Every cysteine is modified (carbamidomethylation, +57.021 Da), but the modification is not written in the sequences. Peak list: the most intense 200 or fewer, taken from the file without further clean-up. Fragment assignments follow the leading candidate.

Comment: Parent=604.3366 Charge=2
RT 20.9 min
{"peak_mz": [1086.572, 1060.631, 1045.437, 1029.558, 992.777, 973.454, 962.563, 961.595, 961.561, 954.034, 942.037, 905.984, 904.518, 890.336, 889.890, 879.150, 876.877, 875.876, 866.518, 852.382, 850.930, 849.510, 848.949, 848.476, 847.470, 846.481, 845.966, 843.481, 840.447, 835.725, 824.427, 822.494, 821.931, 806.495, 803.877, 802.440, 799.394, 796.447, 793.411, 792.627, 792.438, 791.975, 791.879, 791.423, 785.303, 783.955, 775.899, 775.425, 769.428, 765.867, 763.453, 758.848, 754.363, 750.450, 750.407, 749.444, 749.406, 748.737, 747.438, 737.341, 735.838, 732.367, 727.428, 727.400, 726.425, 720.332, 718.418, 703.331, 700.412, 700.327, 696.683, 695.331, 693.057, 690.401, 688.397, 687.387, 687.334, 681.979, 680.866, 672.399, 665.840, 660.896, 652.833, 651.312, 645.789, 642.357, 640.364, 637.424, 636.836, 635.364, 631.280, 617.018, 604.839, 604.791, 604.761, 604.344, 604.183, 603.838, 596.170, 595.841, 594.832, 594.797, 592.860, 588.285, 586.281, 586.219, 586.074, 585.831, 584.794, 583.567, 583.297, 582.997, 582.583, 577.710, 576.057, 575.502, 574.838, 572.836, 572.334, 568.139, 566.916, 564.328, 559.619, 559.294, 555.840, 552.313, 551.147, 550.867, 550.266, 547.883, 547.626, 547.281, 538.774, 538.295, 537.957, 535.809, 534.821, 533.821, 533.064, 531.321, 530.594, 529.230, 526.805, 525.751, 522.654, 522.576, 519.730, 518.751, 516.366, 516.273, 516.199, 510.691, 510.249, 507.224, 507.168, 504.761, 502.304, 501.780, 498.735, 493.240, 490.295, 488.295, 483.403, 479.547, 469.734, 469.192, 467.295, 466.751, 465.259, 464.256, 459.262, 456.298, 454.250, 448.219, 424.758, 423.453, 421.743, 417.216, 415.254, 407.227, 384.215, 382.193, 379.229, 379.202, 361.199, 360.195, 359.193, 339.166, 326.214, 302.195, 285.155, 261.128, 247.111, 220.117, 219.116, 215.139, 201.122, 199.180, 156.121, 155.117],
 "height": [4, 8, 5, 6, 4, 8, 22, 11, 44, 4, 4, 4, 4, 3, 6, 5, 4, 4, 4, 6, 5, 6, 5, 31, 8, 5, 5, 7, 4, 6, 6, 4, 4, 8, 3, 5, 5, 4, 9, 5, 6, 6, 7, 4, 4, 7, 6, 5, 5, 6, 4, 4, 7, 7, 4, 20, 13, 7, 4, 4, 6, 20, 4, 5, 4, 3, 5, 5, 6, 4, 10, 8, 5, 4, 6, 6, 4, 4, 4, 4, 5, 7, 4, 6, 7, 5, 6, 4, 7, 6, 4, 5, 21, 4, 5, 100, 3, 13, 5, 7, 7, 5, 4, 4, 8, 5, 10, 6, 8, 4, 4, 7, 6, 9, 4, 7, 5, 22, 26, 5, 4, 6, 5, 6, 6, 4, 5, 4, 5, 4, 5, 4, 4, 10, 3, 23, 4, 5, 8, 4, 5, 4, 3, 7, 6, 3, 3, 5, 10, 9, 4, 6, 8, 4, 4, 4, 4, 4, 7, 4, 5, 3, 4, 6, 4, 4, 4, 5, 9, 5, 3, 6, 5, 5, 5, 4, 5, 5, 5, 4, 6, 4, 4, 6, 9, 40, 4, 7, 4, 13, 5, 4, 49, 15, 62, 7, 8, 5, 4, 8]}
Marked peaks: 302.20 y2, 465.26 y3, 564.33 y4, 635.36 y5, 749.41 y6, 848.48 y7, 961.56 y8, 1060.63 y9, 247.11 b2, 360.20 b3, 459.26 b4, 219.12 a2, 572.33 p-64^2, 285.16 VNA internal, 448.22 NAVY internal, 220.12 a2 iso1, 361.20 b3 iso1, 572.84 p-64^2 iso1, 750.41 y6 iso1, 962.56 y8 iso1
Best match: M(ox)VLVNAVYFK(+8)
Certainty: confident, 99%
Molecular formula: C51[13C]6H90N10[15N]2O14S
Monoisotopic mass: 1206.6562 Da
Error: +2.0 ppm
Bonds covered: 8 of 9
Precursor neutral mass: 1206.659 Da
Order not fixed by the main ion series: F9-K10

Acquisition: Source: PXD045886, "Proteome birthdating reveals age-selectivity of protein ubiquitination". organism=Homo sapiens. Experimental condition: treatment: vehicle (DMSO). Cleaved with trypsin. For these measurements the instrument was Orbitrap Fusion Lumos and fragmentation was done by HCD.